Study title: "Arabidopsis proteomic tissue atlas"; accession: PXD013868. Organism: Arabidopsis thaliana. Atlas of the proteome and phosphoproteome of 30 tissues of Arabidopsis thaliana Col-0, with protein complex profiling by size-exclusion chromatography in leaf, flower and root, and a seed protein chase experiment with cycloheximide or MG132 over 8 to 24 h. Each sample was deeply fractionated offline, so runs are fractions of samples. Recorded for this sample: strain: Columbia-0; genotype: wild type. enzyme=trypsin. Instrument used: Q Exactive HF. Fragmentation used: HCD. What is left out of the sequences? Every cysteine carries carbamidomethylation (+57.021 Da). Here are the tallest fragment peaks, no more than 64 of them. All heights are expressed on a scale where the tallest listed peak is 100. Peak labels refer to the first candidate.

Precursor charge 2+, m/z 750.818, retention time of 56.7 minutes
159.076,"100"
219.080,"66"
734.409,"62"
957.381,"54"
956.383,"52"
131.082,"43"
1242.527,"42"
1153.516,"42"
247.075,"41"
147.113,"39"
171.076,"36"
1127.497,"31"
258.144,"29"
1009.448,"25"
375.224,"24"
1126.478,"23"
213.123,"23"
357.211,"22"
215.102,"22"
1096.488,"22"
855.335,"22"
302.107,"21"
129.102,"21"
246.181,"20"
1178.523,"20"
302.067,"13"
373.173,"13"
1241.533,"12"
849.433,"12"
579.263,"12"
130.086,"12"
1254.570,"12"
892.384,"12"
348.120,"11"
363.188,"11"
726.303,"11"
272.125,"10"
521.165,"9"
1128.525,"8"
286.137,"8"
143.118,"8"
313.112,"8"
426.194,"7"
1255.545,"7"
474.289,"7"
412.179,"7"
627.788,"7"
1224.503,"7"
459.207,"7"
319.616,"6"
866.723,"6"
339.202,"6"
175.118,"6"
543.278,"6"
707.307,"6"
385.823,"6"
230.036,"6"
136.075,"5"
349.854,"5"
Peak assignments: 129.10 -> y1-18, 130.09 -> y1-17, 136.08 -> imm Y, 147.11 -> y1, 219.08 -> a2, 246.18 -> y2, 247.08 -> b2, 348.12 -> b3, 357.21 -> y3-18, 375.22 -> y3, 474.29 -> y4, 627.79 -> y11^2, 734.41 -> y6, 849.43 -> y7, 1009.45 -> y8, 1096.49 -> y9, 1153.52 -> y10, 1254.57 -> y11
Assignment: DMTGSCDPYVEVK - 0.99
Calculated monoisotopic mass: 1499.6272 Da | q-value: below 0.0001 | Protein: FT-interacting protein 3 (FTIP3, Q9M2R0) | Residues: 55-67 | Taxon: Arabidopsis thaliana | Precursor neutral mass: 1499.621 Da | Residues whose order the peaks leave open: D1-M2, P8-Y9
Likely also present: SAVDGLTEM(+15.99)SESEK/2 at m/z 749.83, with 159.08 -> b2, 258.14 -> b3, 363.19 -> y3, 373.17 -> b4, 543.28 -> b6, 579.26 -> y5, 855.34 -> y7, 956.38 -> y8